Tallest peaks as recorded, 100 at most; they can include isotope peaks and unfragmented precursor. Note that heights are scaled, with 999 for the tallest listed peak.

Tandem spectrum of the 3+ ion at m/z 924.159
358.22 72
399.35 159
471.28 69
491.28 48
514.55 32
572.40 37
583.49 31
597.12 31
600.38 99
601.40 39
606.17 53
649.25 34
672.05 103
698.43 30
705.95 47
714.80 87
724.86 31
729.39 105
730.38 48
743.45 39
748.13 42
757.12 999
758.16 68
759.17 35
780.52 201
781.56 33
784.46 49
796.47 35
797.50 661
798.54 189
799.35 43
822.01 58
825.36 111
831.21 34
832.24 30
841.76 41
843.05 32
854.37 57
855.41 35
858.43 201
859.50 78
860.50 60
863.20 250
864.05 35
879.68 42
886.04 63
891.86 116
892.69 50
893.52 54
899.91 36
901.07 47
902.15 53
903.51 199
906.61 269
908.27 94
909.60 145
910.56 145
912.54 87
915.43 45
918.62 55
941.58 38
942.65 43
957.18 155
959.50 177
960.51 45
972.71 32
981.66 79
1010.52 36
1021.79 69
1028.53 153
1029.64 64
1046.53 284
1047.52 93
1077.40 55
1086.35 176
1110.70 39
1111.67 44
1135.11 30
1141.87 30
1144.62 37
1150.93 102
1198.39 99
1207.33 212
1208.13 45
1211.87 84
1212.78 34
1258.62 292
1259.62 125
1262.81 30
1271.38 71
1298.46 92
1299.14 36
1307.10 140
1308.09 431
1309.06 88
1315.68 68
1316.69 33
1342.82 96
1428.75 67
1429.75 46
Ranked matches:
- [TMT6plex]-QLEEETSPDGIMTEALPPARK[TMT6plex] - 99%
Elemental formula: C114[13C]8H202N28[15N]2O40S
Calculated mass: 2769.4624 Da
Share of listed intensity explained: 63%
Backbone bonds with an ion: 15 of 20
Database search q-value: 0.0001
From protein: NADH dehydrogenase [ubiquinone] 1 beta subcomplex subunit 9 (Ndufb9, B5DER0)
Organism: Rattus norvegicus
Order taken from the database: P8-D9, P17-K21
What each peak is: [(399.35, "y5^2+"), (471.28, "b2"), (572.40, "a3"), (600.38, "b3"), (601.40, "b3 isotope"), (672.05, "y10^2+"), (714.80, "b11^2+"), (729.39, "b4"), (730.38, "b4 isotope"), (757.12, "y12^2+"), (780.52, "b12^2+ or y5-NH3"), (797.50, "y5"), (798.54, "y5 isotope"), (858.43, "b5"), (859.50, "b5 isotope"), (863.20, "y14^2+"), (906.61, "y15^2+"), (910.56, "y6"), (957.18, "y16^2+"), (959.50, "b6"), (960.51, "b6 isotope"), (981.66, "y7"), (1028.53, "b7-H2O"), (1029.64, "b7-H2O isotope"), (1046.53, "b7"), (1047.52, "b7 isotope"), (1086.35, "y18^2+"), (1110.70, "y8"), (1150.93, "y19^2+"), (1198.39, "b20^2+ or y20-H2O^2+"), (1207.33, "y20^2+"), (1211.87, "y9"), (1212.78, "y9 isotope"), (1258.62, "b9"), (1259.62, "b9 isotope"), (1315.68, "b10"), (1316.69, "b10 isotope"), (1342.82, "y10"), (1428.75, "b11"), (1429.75, "b11 isotope")]

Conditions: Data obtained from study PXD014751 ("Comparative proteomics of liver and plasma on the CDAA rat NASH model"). Biological source: Rattus norvegicus. Sample conditions: strain: Han Wistar (RjHan:WI); time: 12 weeks on diet; diet: CDAA and CSAA animals mixed in one TMT plex. Proteolysis was carried out with trypsin. Instrument: Orbitrap Fusion Lumos; fragmentation: CID. The fragment scans are low resolution (about ±0.5 m/z).